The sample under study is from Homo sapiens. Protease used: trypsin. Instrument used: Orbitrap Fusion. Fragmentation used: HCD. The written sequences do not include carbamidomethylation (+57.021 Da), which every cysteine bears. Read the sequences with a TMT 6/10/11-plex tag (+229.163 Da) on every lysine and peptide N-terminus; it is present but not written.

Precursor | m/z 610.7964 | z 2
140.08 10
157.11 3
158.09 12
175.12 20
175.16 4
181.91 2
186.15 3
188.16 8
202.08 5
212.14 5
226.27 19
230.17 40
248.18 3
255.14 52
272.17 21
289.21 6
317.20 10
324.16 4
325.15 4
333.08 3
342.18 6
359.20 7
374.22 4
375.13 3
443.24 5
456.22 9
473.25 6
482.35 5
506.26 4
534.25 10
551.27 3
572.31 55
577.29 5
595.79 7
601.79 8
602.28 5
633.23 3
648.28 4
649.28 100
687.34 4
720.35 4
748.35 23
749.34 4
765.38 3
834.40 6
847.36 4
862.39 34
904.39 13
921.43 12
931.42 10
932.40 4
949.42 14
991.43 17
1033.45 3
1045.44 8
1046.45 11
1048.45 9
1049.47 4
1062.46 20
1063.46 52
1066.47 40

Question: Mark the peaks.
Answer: 175.12 [y1 +R]; 272.17 [y2 +P]; 359.20 [y3 +S]; 473.25 [y4 +N]; 572.31 [y5 +V]; 687.34 [y6 +D]; 847.36 [y7 +C]; 904.39 [y8 +G]; 317.20 [b1 +S]; 374.22 [b2 +G]; 534.25 [b3 +C]; 649.28 [b4 +D]; 748.35 [b5 +V]; 862.39 [b6 +N]; 949.42 [b7 +S]; 158.09 [y1-NH3]; 255.14 [y2-NH3]; 342.18 [y3-NH3]; 456.22 [y4-NH3]; 931.42 [b7-H2O]; 932.40 [b7-NH3]; 289.21 [a1]; 506.26 [a3]; 720.35 [a5]; 834.40 [a6]; 921.43 [a7]; 601.79 [prec-H2O++]; 602.28 [prec-NH3++]; 202.08 [int. NS]; 375.13 [int. CDV]; 230.17 [whole tag]

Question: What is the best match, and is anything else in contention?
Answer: SGCDVNSPR, high, 99%

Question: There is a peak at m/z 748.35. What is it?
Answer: m/z: 748.35 | Ion: b5 | Description: the first 5 residues (SGCDV), charge 1+

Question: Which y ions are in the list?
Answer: y1, y2, y3, y4, y5, y6, y7 and y8.